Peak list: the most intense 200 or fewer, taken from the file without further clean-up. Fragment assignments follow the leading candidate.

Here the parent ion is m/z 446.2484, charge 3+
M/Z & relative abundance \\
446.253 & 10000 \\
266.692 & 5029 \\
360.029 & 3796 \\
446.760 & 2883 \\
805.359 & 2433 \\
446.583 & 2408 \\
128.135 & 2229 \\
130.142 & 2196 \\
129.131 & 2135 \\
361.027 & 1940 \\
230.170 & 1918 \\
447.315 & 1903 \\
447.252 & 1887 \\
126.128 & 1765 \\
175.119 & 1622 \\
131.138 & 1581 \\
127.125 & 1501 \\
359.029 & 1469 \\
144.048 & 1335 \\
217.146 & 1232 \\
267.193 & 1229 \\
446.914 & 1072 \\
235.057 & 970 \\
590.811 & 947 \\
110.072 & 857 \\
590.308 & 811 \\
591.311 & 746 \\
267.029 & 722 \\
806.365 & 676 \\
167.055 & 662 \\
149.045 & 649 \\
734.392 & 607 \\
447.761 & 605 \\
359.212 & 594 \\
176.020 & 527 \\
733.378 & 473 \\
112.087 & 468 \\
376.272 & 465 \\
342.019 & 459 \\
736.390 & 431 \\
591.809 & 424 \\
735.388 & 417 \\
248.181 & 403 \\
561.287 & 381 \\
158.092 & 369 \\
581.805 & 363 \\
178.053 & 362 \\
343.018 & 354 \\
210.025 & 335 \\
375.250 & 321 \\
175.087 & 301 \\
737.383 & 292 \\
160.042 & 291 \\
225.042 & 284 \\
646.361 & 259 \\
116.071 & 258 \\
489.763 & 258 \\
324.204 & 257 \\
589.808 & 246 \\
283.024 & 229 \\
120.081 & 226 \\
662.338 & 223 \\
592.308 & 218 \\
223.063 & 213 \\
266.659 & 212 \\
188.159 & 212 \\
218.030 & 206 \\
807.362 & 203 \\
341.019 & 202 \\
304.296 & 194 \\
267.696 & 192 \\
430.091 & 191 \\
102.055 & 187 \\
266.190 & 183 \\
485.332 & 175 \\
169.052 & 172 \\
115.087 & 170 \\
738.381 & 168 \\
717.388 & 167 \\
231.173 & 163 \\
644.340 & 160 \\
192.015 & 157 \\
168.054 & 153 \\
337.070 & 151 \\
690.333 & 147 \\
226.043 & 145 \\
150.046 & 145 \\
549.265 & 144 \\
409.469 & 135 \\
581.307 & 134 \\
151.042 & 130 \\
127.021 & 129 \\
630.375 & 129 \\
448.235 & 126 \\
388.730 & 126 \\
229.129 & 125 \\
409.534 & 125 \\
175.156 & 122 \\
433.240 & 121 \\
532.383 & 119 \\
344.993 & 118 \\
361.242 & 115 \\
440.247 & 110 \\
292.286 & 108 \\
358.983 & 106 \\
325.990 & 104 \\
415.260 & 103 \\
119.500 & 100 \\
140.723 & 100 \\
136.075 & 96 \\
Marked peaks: y1 at 376.272 | y2 at 532.383 | y2²⁺ at 266.692 | y3²⁺ at 324.204 | y4²⁺ at 388.730 | b3 at 561.287 | b4 at 690.333 | b5 at 805.359 | y3-NH3 at 630.375 | a4 at 662.338 | p-H2O³⁺ at 440.247 | E immonium at 102.055 | R-NH3 immonium at 112.087 | tag ion at 230.170 | reporter ion at 126.128 | reporter ion at 127.125 | reporter ion at 128.135 | reporter ion at 129.131 | reporter ion at 130.142 | reporter ion at 131.138 | tag ion 13C at 231.173 | y2²⁺ 13C at 267.193 | y2²⁺ 13C2 at 267.696 | b5 13C at 806.365 | b5 13C2 at 807.362
Best match: [TMT6plex]-MAEEDRK[TMT6plex] [favoured]

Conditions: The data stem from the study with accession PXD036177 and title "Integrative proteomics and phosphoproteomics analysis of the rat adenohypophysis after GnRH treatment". Material from Rattus norvegicus was analysed. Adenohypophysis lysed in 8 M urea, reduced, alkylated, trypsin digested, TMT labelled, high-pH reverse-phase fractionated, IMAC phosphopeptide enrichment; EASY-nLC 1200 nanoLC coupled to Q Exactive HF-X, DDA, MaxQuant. Proteolysis was carried out with trypsin. Fragmentation type: HCD.